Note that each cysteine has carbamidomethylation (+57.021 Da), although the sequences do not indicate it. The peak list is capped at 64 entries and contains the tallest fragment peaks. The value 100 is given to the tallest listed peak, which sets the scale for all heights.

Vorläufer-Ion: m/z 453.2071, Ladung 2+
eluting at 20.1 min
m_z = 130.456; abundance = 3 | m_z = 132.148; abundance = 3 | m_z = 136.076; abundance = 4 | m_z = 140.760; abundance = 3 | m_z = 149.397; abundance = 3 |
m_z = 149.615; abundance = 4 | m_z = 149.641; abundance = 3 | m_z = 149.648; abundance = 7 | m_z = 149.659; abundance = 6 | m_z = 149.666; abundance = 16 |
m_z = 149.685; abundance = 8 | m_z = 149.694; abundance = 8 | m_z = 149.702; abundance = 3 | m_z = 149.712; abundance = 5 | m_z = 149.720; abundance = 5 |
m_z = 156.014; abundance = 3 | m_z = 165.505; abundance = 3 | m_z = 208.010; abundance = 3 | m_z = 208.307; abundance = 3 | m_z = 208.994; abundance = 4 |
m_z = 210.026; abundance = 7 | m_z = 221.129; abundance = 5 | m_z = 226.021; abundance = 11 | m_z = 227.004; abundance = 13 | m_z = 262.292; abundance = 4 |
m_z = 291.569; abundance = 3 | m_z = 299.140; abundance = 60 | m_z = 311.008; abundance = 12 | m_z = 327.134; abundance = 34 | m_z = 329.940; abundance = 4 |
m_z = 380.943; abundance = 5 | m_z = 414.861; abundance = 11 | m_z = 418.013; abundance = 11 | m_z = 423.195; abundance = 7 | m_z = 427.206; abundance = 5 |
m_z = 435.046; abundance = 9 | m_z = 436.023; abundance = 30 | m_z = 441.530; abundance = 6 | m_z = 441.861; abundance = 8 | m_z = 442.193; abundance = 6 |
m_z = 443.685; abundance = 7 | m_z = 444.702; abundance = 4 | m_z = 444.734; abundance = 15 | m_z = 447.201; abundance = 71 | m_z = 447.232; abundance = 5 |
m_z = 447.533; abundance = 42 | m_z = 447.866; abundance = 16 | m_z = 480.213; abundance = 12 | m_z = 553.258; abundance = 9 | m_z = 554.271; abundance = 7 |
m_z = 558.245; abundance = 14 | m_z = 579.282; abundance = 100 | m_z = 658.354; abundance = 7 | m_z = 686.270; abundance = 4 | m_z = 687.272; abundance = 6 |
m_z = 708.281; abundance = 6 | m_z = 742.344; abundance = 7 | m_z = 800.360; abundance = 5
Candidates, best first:
#1 YYVDM(+15.99)AK [90%]
PTMs: oxidation on M5
Formula: C41H60N8O13S
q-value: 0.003
Precursor neutral mass: 904.400 Da
Stretches of unproven order: D4-K7
Peak annotations: 136.076 (imm Y) | 299.140 (a2) | 327.134 (b2) | 444.702 (precursor-NH3^2) | 480.213 (y4) | 579.282 (y5) | 742.344 (y6)

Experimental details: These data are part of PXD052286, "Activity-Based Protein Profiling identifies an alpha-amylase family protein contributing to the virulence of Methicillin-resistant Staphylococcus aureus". In terms of species, the sample is from Staphylococcus aureus. Sample details: strain: USA300 JE2; material: cells; medium: tryptic soy agar with 100 mM MgCl2; time: 24 h growth; extract: streptavidin enrichment of probe-labelled proteins. Digestion was done with trypsin. Fragmentation: CID; instrument: LTQ Orbitrap.